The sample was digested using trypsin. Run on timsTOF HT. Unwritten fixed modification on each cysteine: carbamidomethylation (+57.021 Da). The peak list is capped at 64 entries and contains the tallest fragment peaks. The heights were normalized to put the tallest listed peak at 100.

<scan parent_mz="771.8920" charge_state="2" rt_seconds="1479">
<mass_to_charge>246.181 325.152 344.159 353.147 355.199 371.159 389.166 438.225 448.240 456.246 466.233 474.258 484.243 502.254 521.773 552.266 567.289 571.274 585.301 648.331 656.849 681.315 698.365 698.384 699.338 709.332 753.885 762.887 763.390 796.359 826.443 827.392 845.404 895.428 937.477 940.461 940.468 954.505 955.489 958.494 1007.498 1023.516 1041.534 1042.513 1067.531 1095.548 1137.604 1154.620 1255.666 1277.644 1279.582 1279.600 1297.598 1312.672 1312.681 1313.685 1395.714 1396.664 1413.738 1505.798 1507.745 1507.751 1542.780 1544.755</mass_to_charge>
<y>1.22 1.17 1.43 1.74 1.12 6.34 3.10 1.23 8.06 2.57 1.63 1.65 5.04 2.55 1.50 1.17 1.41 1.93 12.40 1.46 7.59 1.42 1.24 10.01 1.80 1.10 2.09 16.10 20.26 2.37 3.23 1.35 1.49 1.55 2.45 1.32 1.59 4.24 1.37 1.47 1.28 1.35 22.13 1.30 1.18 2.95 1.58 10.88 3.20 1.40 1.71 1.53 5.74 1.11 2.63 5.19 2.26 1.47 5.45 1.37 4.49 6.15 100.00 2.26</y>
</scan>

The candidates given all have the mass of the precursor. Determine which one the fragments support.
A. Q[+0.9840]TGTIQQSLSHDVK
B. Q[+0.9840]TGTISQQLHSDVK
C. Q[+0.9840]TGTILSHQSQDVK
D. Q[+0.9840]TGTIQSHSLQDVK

Answer: B (Q[+0.9840]TGTISQQLHSDVK). Matched b and y ions per candidate: 15 for A, 19 for B, 12 for C and 12 for D.

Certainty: very high
Matched peaks: {"246.181": "y2", "448.240": "y4", "585.301": "y5", "698.384": "y6", "826.443": "y7", "954.505": "y8", "1041.534": "y9", "1154.620": "y10", "1255.666": "y11", "1312.681": "y12", "656.849": "y12(2+)", "1413.738": "y13", "389.166": "b4", "502.254": "b5", "845.404": "b8", "958.494": "b9", "1095.548": "b10", "1297.598": "b12", "1396.664": "b13", "567.289": "y5-H2O", "937.477": "y8-NH3", "1023.516": "y9-H2O", "1137.604": "y10-NH3", "648.331": "y12-NH3(2+)", "1395.714": "y13-H2O", "698.365": "y13-H2O(2+)", "371.159": "b4-H2O", "484.243": "b5-H2O", "571.274": "b6-H2O", "699.338": "b7-H2O", "827.392": "b8-H2O", "940.468": "b9-H2O", "1279.600": "b12-H2O", "474.258": "a5", "762.887": "precursor-H2O(2+)", "763.390": "precursor-NH3(2+)", "1542.780": "precursor", "344.159": "internal-SQQ"}